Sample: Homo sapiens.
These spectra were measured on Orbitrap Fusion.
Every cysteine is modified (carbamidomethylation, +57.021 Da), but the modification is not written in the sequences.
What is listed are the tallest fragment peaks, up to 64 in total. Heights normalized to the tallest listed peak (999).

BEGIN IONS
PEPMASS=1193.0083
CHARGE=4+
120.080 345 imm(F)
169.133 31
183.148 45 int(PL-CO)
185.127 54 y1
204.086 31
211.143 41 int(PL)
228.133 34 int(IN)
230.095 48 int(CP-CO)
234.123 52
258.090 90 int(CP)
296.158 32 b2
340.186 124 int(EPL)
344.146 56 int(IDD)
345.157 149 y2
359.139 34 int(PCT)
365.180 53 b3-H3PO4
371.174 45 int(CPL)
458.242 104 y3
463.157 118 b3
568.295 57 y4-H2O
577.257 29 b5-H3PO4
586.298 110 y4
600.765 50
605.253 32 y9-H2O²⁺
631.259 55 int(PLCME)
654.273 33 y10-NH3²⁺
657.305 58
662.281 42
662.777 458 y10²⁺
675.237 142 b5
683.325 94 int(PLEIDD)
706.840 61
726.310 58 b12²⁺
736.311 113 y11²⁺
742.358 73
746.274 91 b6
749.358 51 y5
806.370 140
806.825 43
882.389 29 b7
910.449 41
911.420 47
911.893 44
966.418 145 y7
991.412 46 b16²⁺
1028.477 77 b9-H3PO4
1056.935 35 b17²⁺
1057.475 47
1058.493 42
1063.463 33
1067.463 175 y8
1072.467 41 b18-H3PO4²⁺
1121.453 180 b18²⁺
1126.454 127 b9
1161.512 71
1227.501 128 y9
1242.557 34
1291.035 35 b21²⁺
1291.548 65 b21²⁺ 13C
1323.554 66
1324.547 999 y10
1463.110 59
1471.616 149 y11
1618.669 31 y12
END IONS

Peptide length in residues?
It has 38 residues.

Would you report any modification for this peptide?
The answer is yes: acetylation on the N-terminus, a heavy SILAC label on R2, phosphorylation on S3, a heavy SILAC label on K7 and a heavy SILAC label on R38.

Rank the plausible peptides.
(ac)-SR(+10)S(ph)PDAK(+8)EDPVECPLCMEPLEIDDINFFPCTCGYQICR(+10) (confident, 98%)

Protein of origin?
CCR4-NOT transcription complex subunit 4 (CNOT4, O95628), residues 2 to 39.

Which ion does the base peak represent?
Ion y10 is the peak at m/z 1324.547: the last 10 residues (PCTCGYQICR), charge 1+.

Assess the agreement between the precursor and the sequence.
The theoretical m/z is 1193.0102, which gives an error of -1.6 ppm.